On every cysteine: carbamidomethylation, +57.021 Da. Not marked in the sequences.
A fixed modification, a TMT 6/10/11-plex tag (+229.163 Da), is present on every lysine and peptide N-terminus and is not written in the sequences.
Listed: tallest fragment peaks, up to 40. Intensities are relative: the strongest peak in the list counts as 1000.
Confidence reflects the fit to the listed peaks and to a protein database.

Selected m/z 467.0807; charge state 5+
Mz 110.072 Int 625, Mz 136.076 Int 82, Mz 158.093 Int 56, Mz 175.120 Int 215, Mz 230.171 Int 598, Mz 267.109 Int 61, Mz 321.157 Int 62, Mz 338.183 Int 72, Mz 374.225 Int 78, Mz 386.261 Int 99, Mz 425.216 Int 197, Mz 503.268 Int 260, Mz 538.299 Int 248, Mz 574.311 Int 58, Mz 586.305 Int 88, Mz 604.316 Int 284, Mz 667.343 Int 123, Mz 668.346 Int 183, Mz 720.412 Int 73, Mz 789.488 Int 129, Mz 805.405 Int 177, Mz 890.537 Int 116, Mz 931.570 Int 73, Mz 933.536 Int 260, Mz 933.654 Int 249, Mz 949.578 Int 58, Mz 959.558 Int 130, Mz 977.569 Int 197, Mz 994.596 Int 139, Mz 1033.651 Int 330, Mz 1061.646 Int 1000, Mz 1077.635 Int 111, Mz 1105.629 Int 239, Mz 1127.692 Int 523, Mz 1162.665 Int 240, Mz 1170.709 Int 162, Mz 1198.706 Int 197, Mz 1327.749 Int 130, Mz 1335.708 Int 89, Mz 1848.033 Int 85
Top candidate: DSKTSQVPVKHVYR - 99%
Modifications: only the fixed ones | Precursor error: -0.3 ppm | Bonds covered: 9 of 13 | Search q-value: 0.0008 | Taxon: Homo sapiens | Observed mass: 2330.367 Da
Marked peaks:
Mz 110.072 Int 625 "imm H", Mz 136.076 Int 82 "imm Y", Mz 158.093 Int 56 "y1-NH3+", Mz 175.120 Int 215 "y1+", Mz 230.171 Int 598 "intact tag", Mz 267.109 Int 61 "unknown", Mz 321.157 Int 62 "y2-NH3+", Mz 338.183 Int 72 "y2+", Mz 374.225 Int 78 "unknown", Mz 386.261 Int 99 "unknown", Mz 425.216 Int 197 "unknown", Mz 503.268 Int 260 "unknown", Mz 538.299 Int 248 "unknown", Mz 574.311 Int 58 "y4+", Mz 586.305 Int 88 "unknown", Mz 604.316 Int 284 "unknown", Mz 667.343 Int 123 "unknown", Mz 668.346 Int 183 "unknown", Mz 720.412 Int 73 "unknown", Mz 789.488 Int 129 "b3+", Mz 805.405 Int 177 "unknown", Mz 890.537 Int 116 "b4+", Mz 931.570 Int 73 "y5+", Mz 933.536 Int 260 "unknown", Mz 933.654 Int 249 "unknown", Mz 949.578 Int 58 "a5+", Mz 959.558 Int 130 "b5-H2O+", Mz 977.569 Int 197 "b5+", Mz 994.596 Int 139 "unknown", Mz 1033.651 Int 330 "unknown", Mz 1061.646 Int 1000 "unknown", Mz 1077.635 Int 111 "a6+", Mz 1105.629 Int 239 "b6+", Mz 1127.692 Int 523 "y7+", Mz 1162.665 Int 240 "unknown", Mz 1170.709 Int 162 "unknown", Mz 1198.706 Int 197 "unknown", Mz 1327.749 Int 130 "unknown", Mz 1335.708 Int 89 "unknown", Mz 1848.033 Int 85 "unknown"

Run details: The biological material was derived from Homo sapiens. The sample: strain: iPSC line with NKX2-1 GFP and SFTPC tdTomato reporters; material: iPSC-derived alveolar epithelial type 2 cells; genotype: doxycycline-inducible KRAS G12D in AAVS1; extract: whole proteome; tmt mix: doxycycline vs vehicle. The protein sample was treated with trypsin for digestion. Measured on Q Exactive HF-X. Charge deconvolution was applied to those fragments whose charge was readable.